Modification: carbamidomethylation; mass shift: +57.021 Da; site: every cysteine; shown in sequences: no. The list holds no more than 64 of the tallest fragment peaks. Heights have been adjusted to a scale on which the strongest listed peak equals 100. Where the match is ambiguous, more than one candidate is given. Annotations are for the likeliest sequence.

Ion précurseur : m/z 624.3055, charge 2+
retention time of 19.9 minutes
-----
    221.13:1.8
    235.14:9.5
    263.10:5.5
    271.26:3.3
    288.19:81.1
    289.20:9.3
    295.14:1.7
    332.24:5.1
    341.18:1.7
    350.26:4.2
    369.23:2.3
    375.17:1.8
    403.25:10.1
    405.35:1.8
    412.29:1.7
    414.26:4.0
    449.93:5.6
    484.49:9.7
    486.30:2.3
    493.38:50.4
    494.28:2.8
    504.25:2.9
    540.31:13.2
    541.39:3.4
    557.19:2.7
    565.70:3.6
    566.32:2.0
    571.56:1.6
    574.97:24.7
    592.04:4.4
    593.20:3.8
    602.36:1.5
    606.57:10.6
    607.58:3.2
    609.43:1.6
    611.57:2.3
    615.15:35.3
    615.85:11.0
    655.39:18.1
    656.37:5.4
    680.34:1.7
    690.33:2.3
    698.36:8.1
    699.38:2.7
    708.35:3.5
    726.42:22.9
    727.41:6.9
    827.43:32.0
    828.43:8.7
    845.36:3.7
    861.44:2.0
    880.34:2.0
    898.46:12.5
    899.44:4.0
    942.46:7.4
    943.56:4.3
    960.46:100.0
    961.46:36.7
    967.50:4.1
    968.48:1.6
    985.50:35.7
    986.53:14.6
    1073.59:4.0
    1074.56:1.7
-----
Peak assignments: 288.19 y2 +IR | 540.31 y4 +HD | 655.39 y5 +D | 726.42 y6 +A | 827.43 y7 +T | 898.46 y8 +A | 449.93 y8^2 | 985.50 y9 +S | 493.38 y9^2 | 574.97 y10^2 +Y | 263.10 b2 +VY | 350.26 b3 +S | 845.36 b8 | 960.46 b9 +D | 1073.59 b10 +I | 271.26 y2-NH3 | 967.50 y9-H2O | 484.49 y9-H2O^2 | 332.24 b3-H2O | 504.25 b5-H2O | 690.33 b7-H2O | 942.46 b9-H2O | 235.14 a2 | 403.25 y3 or b4-H2O | 615.15 precursor-H2O^2 | 541.39 y4+i | 656.37 y5+i | 727.41 y6+i | 828.43 y7+i | 899.44 y8+i | 943.56 b9-H2O+i | 961.46 b9+i | 986.53 y9+i | 1074.56 b10+i
Best candidate: VYSATADHDIR [secure]
Modifications: none
Formula: C53H82N16O19
Theoretical neutral mass: 1246.5942 Da
Precursor mass error: +1.8 ppm
Explained intensity: 85%
Bond coverage: 10 of 10
Protein's organism: Mycobacterium tuberculosis
Precursor neutral mass: 1246.596 Da

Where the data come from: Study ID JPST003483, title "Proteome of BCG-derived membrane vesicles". Material from Mycobacterium tuberculosis variant bovis BCG was analysed. Recorded for this sample: strain: BCG; material: membrane vesicles; extract: SDS-PAGE in-gel tryptic digest. Enzyme: trypsin. Mass spectrometer used: LTQ Orbitrap Velos Pro. Fragments were measured at unit resolution, so match them within 0.5 m/z.